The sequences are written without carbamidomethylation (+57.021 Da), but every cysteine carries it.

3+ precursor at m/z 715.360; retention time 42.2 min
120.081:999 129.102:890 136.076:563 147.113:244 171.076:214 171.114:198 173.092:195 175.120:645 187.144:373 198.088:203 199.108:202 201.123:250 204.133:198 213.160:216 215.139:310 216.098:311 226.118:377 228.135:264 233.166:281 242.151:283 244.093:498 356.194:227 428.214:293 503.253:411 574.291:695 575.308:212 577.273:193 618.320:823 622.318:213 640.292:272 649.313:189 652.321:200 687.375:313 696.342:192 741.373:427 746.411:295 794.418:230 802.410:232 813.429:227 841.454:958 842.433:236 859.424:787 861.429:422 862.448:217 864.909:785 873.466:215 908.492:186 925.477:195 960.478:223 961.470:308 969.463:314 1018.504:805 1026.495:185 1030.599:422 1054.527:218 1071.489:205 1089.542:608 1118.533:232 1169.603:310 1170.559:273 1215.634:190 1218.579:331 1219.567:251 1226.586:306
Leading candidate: AR(+0.98)PFPDGLAEDIDKGEVSAR 0.25 or ARPFPDGLAEDIDKGEVSAR picked at isotope +1 0.10
Deamidation and a 13C precursor both add about 1 Da.
Fragment annotation for the leading candidate:
| m/z | ion |
|---|---|
| 175.120 | y1 |
| 618.320 | y6 |
| 746.411 | y7 |
| 861.429 | y8 |
| 1089.542 | y10 |
| 1218.579 | y11 |
| 428.214 | b8(2+) |
| 1170.559 | b11 |
| 577.273 | b11-17(2+) |
| 120.081 | immonium F |

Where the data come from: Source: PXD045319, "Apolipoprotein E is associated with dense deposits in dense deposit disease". Sample from Homo sapiens. Enzyme used for proteolysis: trypsin.